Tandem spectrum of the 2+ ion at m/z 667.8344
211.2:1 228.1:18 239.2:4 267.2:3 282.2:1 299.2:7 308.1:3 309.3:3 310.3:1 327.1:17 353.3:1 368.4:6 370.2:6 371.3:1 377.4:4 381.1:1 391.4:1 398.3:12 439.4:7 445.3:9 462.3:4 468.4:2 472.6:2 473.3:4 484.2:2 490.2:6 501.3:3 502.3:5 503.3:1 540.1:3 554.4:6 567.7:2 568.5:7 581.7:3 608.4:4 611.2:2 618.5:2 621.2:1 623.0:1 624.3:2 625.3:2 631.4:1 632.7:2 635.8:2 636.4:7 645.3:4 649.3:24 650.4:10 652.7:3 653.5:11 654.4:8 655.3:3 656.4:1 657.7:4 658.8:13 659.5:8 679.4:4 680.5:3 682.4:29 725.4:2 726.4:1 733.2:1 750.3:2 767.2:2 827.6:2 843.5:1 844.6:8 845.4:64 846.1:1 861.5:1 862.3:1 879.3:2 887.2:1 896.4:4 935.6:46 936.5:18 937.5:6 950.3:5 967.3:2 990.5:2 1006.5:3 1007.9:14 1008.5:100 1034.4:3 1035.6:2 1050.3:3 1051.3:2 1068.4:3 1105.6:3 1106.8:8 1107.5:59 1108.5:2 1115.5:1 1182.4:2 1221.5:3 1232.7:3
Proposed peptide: INVYYNEATGGK[Label:13C(6)]
How sure: confident
Precursor error: -5.0 ppm; Intensity explained: 55%; Backbone bonds with an ion: 9 of 11; Organism: Mus musculus
Ion assignments: [(267.2, "y3"), (368.4, "y4"), (439.4, "y5"), (568.5, "y6"), (682.4, "y7"), (845.4, "y8"), (1008.5, "y9"), (1107.5, "y10"), (1221.5, "y11"), (228.1, "b2"), (327.1, "b3"), (490.2, "b4"), (653.5, "b5"), (896.4, "b7"), (967.3, "b8"), (1068.4, "b9"), (990.5, "y9-H2O"), (309.3, "b3-H2O"), (473.3, "b4-NH3"), (636.4, "b5-NH3"), (299.2, "a3"), (462.3, "a4"), (625.3, "a5"), (658.8, "precursor-H2O²⁺")]

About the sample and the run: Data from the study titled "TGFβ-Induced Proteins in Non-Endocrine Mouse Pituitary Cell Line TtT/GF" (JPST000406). The sample under study is from Mus musculus. Sample details: strain: TtT/GF; material: cultured cells; silac mix: vehicle (light) and TGFβ (heavy); fraction: fraction 12. Digestion: trypsin. Source instrument: LTQ Orbitrap. MS2 resolution: low (0.5 m/z tolerance).